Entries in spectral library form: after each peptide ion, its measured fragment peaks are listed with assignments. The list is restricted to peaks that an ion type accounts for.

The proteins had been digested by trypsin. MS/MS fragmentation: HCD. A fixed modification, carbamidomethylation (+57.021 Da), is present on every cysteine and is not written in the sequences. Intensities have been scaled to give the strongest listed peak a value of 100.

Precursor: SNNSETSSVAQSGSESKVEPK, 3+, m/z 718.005
244.166/100 [y2]
202.083/83 [b2]
1047.535/68 [y10]
1246.626/58 [y12]
810.909/35 [y16++]
960.501/34 [y9]
623.818/30 [y12++]
355.198/22 [y3-H2O]
185.056/14 [b2-NH3]
226.155/13 [y2-H2O]
875.431/13 [y17++]
129.103/12 [y1-H2O]
918.943/12 [y18++]
760.882/11 [y15++ isotope]
687.404/11 [y6]
760.385/11 [y15++]
866.429/10 [y17-H2O++]
1175.586/10 [y11]
1158.561/10 [y11-NH3]
299.100/9 [b3-NH3]
174.088/9 [a2]
316.127/9 [b3]
579.789/8 [y11-NH3++]
579.295/8 [y11-H2O++]
385.149/7 [b4-H2O]
ID confidence: 0.99

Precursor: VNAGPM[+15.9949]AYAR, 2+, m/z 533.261
717.368/100 [y7-CH4SO]
214.119/97 [b2]
788.405/97 [y8-CH4SO]
362.676/93 [y6++]
660.347/81 [y6-CH4SO]
781.367/72 [y7]
480.257/60 [y4]
175.119/49 [y1]
724.345/48 [y6]
852.404/41 [y8]
391.186/32 [y7++]
409.219/27 [y3]
197.092/23 [b2-NH3]
902.448/22 [y9-CH4SO]
158.093/22 [y1-NH3]
627.292/20 [y5]
246.156/20 [y2]
136.076/19 [Y immonium]
285.156/18 [b3]
563.294/16 [y5-CH4SO]
186.124/15 [a2]
966.443/15 [y9]
ID confidence: 0.99

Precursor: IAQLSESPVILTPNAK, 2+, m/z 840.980
429.246/100 [y4]
313.187/79 [b3]
530.292/54 [y5]
1255.687/52 [y12]
1039.612/41 [y10]
952.580/38 [y9]
242.150/29 [internal QL]
101.071/29 [Q immonium]
643.377/28 [y6]
185.128/26 [b2]
214.155/21 [internal QL-CO]
1368.771/12 [y13]
129.103/11 [y1-H2O]
197.128/10 [internal PV]
756.456/10 [y7]
1168.657/9 [y11]
200.103/9 [internal AQ]
157.133/8 [a2]
ID confidence: 0.99

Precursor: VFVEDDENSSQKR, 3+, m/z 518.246
219.149/100 [a2]
120.081/82 [F immonium]
247.144/37 [b2]
1078.476/33 [y9]
719.380/25 [y6]
604.263/24 [y10++]
653.798/24 [y11++]
175.119/22 [y1]
201.124/22 [internal VE-CO]
605.336/22 [y5]
1207.520/21 [y10]
595.258/19 [y10-H2O++]
963.449/17 [y8]
848.422/15 [y7]
539.742/15 [y9++]
229.118/14 [internal VE]
482.228/12 [y8++]
342.094/8 [internal EDD-H2O]
702.352/8 [y6-NH3]
245.077/7 [internal ED]
501.276/7 [y4-NH3]
303.214/7 [y2]
415.710/6 [y7-H2O++]
360.103/6 [internal EDD]
727.330/6 [y12++]
424.715/6 [y7++]
1061.451/5 [y9-NH3]
431.272/5 [y3]
500.295/5 [y4-H2O]
227.067/4 [internal ED-H2O]
344.145/4 [internal VED]
102.055/4 [E immonium]
1190.500/4 [y10-NH3]
1189.508/4 [y10-H2O]
231.062/4 [internal DD]
830.411/4 [y7-H2O]
831.401/4 [y7-NH3]
416.206/3 [y7-NH3++]
360.194/3 [y6++]
459.172/3 [internal VEDD]
ID confidence: 0.99